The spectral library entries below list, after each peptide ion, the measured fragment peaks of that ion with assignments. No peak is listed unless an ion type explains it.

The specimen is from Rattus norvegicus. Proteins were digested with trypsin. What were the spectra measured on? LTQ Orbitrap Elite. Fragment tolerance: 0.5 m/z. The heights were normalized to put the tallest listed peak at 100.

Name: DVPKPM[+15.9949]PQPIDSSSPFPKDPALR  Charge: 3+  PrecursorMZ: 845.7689
439.25[4] y4-NH3+
456.27[100] y4+
457.30[21] y4+ 13C
651.58[3] y12++
774.64[3] y21+++
796.47[9] y7+
797.57[4] y7+ 13C
909.57[3] b8+
926.79[3] y17++
943.65[2] y8+
983.15[2] b18++
1031.78[2] b19-H2O++
1040.66[30] y9+
1041.63[20] y9+ 13C
1048.83[9] y19++
1234.71[5] b11+
1235.67[2] b11+ 13C
1301.83[3] y12+
1302.79[2] y12+ 13C
Conf.: very high

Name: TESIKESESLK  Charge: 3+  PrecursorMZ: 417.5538
129.10[5] y1-H2O+
147.21[3] y1+
203.08[55] a2+
213.13[3] b2-H2O+
231.08[79] b2+
282.15[2] y5++
300.12[3] b3-H2O+
318.19[3] b3+
347.26[12] y3+
403.21[2] a4+
410.98[4] y7++
467.38[2] y8++
476.24[4] y4+
510.94[100] y9++
563.29[10] y5+
564.33[3] y5+ 13C
575.54[12] y10++
692.47[7] y6+
693.45[3] y6+ 13C
820.53[2] y7+
Conf.: very high

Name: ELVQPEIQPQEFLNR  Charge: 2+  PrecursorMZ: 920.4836
324.18[4] b3-H2O+
342.22[2] b3+
402.30[3] y3+
470.21[10] b4+
471.29[2] b4+ 13C
549.30[11] y4+ or b5-H2O+
678.42[11] y5+ or b6-H2O+
696.38[3] b6+
749.89[4] y12++
791.43[6] b7-H2O+
809.42[15] b7+
810.49[2] b7+ 13C
903.48[85] y7+
904.45[30] y7+ 13C
937.46[9] b8+
938.48[2] b8+ 13C
1013.51[3] y8-H2O+
1014.62[8] y8-NH3+
1015.57[2] y8-NH3+ 13C
1031.49[46] y8+
1032.45[16] y8+ 13C
1291.79[2] b11+
1292.83[2] b11+ 13C
1370.71[100] y11+
1371.70[62] y11+ 13C
1665.90[1] b14+
Conf.: very high